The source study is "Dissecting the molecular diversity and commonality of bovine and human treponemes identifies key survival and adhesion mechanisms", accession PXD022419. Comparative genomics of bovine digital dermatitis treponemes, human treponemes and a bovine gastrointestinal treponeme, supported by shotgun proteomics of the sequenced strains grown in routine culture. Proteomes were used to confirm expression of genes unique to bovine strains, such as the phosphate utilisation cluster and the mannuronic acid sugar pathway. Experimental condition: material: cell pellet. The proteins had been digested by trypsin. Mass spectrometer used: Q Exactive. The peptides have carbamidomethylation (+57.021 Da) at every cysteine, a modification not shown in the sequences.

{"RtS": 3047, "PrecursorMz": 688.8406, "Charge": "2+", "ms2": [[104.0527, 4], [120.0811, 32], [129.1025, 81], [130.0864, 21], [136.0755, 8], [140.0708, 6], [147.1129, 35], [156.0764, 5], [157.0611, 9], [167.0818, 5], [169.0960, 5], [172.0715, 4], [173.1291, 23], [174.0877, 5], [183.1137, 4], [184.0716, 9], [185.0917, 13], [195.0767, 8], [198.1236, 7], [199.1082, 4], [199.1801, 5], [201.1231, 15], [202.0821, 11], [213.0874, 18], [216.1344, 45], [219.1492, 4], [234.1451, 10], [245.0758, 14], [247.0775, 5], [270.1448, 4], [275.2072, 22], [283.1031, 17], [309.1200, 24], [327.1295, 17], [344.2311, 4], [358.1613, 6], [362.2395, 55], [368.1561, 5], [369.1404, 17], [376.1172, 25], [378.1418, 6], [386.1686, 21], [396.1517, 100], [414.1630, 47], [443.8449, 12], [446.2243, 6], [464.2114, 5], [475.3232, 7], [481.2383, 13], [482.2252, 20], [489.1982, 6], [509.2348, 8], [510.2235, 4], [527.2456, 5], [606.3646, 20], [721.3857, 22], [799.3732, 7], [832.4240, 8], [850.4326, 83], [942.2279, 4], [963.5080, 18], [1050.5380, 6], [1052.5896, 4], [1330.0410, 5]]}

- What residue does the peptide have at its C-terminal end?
  The residue is lysine (K).

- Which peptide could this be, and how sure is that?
  1. [Gln->pyro-Glu]-QTNSIEDMISKK (99%)

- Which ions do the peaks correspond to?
  104.0527 imm(M)
129.1025 y1-H2O
130.0864 y1-NH3
147.1129 y1
173.1291 int SI-CO
174.0877 int NS-CO
183.1137 int SI-H2O
184.0716 int NS-H2O
185.0917 a2
195.0767 b2-H2O
198.1236 int SK-H2O
201.1231 int SI
202.0821 int NS
213.0874 b2
216.1344 int SK
245.0758 int ED
275.2072 y2
309.1200 b3-H2O
327.1295 b3
344.2311 y3-H2O
358.1613 int IED
362.2395 y3
376.1172 int EDM
386.1686 a4
396.1517 b4-H2O
414.1630 b4
475.3232 y4
489.1982 int IEDM
509.2348 b5-H2O
510.2235 b5-NH3
527.2456 b5
606.3646 y5
721.3857 y6
832.4240 y7-H2O
850.4326 y7
963.5080 y8
1050.5380 y9

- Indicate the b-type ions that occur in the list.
  b2, b3, b4 and b5.

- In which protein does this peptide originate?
  D-ribose ABC transporter substrate-binding protein (FUT82_10675, A0AAE6M819, Treponema phagedenis), residues 74 to 85; number of other genes with the same peptide: 1.

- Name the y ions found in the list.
  y1, y2, y3, y4, y5, y6, y7, y8 and y9.